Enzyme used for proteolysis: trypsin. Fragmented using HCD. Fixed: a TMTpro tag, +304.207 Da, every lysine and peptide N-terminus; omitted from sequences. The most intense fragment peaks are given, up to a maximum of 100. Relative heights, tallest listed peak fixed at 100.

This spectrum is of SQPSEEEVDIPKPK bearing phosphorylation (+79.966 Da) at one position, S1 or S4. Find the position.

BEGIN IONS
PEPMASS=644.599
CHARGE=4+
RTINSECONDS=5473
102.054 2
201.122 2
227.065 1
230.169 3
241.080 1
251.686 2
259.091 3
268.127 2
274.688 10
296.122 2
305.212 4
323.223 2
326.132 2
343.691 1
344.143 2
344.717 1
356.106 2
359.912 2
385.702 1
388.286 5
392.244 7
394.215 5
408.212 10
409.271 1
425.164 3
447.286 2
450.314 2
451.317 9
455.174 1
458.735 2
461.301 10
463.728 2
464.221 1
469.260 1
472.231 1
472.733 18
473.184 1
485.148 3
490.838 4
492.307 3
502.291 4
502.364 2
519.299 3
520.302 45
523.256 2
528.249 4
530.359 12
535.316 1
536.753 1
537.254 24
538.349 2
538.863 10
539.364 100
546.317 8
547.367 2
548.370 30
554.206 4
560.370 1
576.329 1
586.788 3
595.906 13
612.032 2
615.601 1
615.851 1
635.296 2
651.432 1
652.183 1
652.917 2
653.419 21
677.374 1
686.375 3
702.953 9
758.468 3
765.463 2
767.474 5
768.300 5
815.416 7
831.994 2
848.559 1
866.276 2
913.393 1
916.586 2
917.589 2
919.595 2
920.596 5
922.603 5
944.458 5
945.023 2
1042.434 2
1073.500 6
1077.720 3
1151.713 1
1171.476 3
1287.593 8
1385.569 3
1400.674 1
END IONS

The peptide is SQPS[+79.9663]EEEVDIPKPK; the site is S4. For b1+ at 392.244 and b2+ at 520.302, S4 gives a match and placement on S1 gives none.

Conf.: 99%
Peak labels:
m/z 102.054: E immonium
m/z 241.080: int. EE-H2O
m/z 259.091: int. EE
m/z 274.688: y2++
m/z 305.212: whole tag
m/z 326.132: int. EVD-H2O
m/z 344.143: int. EVD
m/z 359.912: y4+++
m/z 392.244: b1+
m/z 451.317: y1+
m/z 473.184: int. EEVD
m/z 490.838: y3++
m/z 492.307: a2+
m/z 502.291: b2-H2O+
m/z 520.302: b2+
m/z 530.359: y2-H2O+
m/z 539.364: y4++
m/z 548.370: y2+
m/z 595.906: y5++
m/z 652.183: int. PS[+79.9663]EEE
m/z 653.419: y6++
m/z 686.375: b4-H3PO4+
m/z 702.953: y7++
m/z 758.468: y8-H2O++
m/z 767.474: y8++
m/z 815.416: b5-H3PO4+
m/z 831.994: y9++
m/z 913.393: b5+
m/z 944.458: b6-H3PO4+
m/z 1042.434: b6+
m/z 1073.500: b7-H3PO4+
m/z 1077.720: y4+
m/z 1171.476: b7+
m/z 1287.593: b9-H3PO4+
m/z 1385.569: b9+
m/z 1400.674: b10-H3PO4+